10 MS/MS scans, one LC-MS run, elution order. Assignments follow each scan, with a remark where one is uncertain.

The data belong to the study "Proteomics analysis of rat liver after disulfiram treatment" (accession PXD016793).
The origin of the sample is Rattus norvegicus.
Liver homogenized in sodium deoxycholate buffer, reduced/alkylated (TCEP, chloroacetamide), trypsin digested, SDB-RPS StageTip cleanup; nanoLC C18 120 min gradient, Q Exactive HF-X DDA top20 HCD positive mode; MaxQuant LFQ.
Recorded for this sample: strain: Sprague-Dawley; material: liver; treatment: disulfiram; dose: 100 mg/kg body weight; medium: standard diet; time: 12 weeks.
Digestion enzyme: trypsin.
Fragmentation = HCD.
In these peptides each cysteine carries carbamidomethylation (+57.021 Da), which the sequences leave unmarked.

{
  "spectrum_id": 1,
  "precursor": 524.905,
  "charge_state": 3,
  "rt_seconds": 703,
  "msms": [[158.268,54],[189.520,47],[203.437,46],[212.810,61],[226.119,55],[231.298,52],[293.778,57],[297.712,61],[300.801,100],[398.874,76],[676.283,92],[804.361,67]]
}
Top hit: unassigned
Neutral mass: 1571.693 Da

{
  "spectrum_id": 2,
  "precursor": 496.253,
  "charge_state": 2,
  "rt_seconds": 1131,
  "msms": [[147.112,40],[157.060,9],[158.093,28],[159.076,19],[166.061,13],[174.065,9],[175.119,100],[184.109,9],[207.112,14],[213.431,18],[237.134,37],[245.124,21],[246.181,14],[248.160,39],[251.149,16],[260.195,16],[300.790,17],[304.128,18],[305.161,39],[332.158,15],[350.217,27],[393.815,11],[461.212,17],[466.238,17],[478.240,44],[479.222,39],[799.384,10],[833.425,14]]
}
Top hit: no reliable match
Neutral mass: 990.491 Da

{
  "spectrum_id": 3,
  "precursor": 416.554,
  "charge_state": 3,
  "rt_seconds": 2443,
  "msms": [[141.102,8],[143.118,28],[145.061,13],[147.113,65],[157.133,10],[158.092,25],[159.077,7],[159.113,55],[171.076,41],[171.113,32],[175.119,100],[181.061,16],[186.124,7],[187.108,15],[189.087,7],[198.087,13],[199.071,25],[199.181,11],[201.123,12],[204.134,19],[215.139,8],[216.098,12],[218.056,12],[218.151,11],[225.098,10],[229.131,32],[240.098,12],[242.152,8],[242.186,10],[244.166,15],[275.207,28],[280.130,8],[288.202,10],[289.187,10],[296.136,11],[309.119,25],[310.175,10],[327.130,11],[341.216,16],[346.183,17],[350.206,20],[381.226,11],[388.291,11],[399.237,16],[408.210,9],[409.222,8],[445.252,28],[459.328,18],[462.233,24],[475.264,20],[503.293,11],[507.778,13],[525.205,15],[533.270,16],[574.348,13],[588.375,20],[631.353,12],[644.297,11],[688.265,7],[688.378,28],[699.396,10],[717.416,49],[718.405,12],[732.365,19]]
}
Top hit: ESQSVEEALKK, strong
Calculated monoisotopic mass: 1246.6405 Da | Bond coverage: 6 of 10 | Species: Rattus norvegicus | Neutral mass: 1246.640 Da
Explained peaks: 147.113 [y(1)] | 717.416 [y(6)] | 275.207 [y(2)] | 199.071 [b(2)-18] | 588.375 [y(5)] | 350.206 [y(6)-18(2+)] | 459.328 [y(4)] | 507.778 [y(9)-17(2+)] | 388.291 [y(3)] | 327.130 [b(3)-18] | 699.396 [y(6)-18] | 189.087 [a(2)]

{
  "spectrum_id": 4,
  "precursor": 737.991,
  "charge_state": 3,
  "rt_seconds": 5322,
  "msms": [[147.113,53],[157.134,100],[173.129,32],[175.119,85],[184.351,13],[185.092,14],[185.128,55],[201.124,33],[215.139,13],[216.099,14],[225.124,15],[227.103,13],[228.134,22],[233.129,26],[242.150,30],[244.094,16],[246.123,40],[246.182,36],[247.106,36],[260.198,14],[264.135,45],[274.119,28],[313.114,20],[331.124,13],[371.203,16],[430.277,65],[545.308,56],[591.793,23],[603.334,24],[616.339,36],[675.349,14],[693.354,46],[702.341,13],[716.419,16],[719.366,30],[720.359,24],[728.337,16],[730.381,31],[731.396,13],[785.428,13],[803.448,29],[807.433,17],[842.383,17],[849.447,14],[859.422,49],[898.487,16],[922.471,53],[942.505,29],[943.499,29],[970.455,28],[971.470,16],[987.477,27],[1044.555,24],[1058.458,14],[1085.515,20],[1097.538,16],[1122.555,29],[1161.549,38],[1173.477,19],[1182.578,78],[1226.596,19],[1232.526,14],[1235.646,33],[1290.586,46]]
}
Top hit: no confident match
Neutral mass: 2210.951 Da

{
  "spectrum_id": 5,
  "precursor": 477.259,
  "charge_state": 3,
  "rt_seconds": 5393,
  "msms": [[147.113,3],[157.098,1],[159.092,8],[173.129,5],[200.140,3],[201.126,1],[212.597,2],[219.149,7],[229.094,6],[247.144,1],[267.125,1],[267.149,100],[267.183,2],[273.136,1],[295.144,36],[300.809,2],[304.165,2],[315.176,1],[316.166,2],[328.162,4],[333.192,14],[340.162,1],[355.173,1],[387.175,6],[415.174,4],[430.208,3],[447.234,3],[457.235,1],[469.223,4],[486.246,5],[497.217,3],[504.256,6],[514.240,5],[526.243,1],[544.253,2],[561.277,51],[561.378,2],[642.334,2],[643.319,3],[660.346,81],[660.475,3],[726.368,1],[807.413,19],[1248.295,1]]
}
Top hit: unknown
Neutral mass: 1428.755 Da

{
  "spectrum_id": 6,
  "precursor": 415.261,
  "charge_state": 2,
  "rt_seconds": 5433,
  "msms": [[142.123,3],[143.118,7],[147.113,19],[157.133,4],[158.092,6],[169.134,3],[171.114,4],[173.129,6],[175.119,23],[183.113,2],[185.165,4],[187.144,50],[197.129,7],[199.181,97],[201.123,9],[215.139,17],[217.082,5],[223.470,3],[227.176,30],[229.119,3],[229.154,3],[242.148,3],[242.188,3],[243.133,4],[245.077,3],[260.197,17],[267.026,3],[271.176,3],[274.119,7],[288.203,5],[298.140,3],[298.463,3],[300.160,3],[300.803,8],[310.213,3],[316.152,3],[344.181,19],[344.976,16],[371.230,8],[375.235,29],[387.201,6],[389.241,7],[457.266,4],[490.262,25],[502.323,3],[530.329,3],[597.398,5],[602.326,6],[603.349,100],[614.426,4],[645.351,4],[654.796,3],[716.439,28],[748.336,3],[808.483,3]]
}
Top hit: LLIDSLR, strong; else IILDSIR, very weak
Calculated monoisotopic mass: 828.5069 Da | Bond coverage: 6 of 6 | Neutral mass: 828.507 Da
Explained peaks (top candidate): 603.349 [y(5)] | 199.181 [a(2)] | 227.176 [b(2)] | 375.235 [y(3)] | 716.439 [y(6)] | 490.262 [y(4)] | 175.119 [y(1)] | 201.123 [internal-SL] | 173.129 [internal-SL-28] | 158.092 [y(1)-17] | 288.203 [y(2)] | 229.119 [internal-ID] | 298.140 [internal-IDS-18] | 271.176 [y(2)-17] | 316.152 [internal-IDS] | 183.113 [internal-SL-18]

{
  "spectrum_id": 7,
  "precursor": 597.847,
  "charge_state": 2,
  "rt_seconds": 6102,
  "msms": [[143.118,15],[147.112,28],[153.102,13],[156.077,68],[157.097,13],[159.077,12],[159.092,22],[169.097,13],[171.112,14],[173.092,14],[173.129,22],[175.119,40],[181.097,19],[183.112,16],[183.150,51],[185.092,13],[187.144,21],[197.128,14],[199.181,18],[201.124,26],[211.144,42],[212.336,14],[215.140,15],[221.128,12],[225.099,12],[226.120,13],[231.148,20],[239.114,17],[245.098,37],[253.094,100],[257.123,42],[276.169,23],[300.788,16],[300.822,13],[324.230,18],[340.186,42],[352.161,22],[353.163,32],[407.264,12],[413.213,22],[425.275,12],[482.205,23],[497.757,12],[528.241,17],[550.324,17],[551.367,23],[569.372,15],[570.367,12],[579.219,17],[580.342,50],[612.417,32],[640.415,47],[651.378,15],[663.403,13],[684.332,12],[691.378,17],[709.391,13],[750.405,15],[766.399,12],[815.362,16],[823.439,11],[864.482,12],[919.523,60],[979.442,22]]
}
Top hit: not identified
Neutral mass: 1193.679 Da

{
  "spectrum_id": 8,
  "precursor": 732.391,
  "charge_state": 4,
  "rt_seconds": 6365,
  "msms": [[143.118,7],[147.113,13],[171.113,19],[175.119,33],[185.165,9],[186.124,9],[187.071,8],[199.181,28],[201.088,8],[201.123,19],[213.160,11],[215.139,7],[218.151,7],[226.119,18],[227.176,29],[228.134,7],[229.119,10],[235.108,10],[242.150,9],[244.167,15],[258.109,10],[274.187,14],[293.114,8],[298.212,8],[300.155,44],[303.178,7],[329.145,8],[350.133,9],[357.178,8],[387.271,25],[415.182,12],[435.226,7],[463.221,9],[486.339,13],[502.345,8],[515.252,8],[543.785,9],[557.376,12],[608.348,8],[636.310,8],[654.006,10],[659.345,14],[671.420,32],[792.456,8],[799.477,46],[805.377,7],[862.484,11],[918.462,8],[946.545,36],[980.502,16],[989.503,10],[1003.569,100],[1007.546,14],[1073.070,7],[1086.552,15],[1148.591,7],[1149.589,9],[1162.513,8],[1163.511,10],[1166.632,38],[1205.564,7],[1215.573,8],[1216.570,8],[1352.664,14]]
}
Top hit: LLAEQEVLAPQVVLAHGGSSPYHSQAPK, weak
Neutral mass: 2925.535 Da
Explained peaks: 227.176 [b(2)] | 199.181 [a(2)] | 980.502 [y(19)(2+)] | 244.167 [y(2)] | 147.113 [y(1)] | 654.006 [y(19)(3+)] | 1216.570 [y(12) 13C] | 1215.573 [y(12)] | 298.212 [b(3)]

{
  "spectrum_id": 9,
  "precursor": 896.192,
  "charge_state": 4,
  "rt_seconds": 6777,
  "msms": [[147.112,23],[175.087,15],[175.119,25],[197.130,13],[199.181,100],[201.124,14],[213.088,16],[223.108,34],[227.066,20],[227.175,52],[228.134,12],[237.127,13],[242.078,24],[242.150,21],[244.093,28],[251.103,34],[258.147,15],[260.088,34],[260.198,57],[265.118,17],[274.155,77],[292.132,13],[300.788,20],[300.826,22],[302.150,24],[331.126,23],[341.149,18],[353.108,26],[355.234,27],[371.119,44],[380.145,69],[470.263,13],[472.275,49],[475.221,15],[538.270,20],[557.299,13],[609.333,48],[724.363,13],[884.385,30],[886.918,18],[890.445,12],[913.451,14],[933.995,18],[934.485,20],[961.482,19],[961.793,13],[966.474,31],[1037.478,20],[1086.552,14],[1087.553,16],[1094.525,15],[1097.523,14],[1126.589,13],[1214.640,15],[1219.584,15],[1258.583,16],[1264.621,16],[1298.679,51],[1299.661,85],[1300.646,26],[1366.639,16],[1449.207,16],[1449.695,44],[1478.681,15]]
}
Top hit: no peptide assigned
Neutral mass: 3580.739 Da

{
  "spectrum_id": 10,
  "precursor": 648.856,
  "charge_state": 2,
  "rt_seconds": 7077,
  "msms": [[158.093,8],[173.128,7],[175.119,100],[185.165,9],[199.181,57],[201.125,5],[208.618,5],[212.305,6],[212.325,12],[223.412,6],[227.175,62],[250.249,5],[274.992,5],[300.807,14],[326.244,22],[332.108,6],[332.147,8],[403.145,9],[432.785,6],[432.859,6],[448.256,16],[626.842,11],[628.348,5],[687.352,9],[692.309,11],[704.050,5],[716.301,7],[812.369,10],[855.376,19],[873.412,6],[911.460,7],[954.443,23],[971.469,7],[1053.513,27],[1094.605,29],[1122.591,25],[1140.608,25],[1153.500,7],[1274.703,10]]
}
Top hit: unidentified
Neutral mass: 1295.697 Da